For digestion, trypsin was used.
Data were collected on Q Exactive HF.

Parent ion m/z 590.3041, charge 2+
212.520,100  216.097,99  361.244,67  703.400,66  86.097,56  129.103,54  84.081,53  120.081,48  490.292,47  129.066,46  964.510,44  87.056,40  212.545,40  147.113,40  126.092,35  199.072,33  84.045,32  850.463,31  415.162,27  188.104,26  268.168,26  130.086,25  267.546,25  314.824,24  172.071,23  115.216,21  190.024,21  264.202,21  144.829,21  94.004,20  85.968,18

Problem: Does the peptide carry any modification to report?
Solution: No modifications to list.

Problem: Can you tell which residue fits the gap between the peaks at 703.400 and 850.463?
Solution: Difference 147.063, in line with phenylalanine (F) (residue mass 147.068).

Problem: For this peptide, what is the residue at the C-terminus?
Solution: K, that is, lysine.

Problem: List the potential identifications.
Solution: TNNFNVETLK
Certainty: 0.99
Also possible: none close

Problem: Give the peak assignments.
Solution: b_2 (216.097); y_3 (361.244); y_6 (703.400); imm(L/I) (86.097); y_1-H2O (129.103); imm(K-NH3) (84.081); imm(F) (120.081); y_8 (964.510); imm(N) (87.056); y_1 (147.113); b_2-NH3 (199.072); imm(E-H2O) (84.045); y_7 (850.463); a_2 (188.104); y_1-NH3 (130.086)

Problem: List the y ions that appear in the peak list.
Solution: y1, y3, y6, y7 and y8.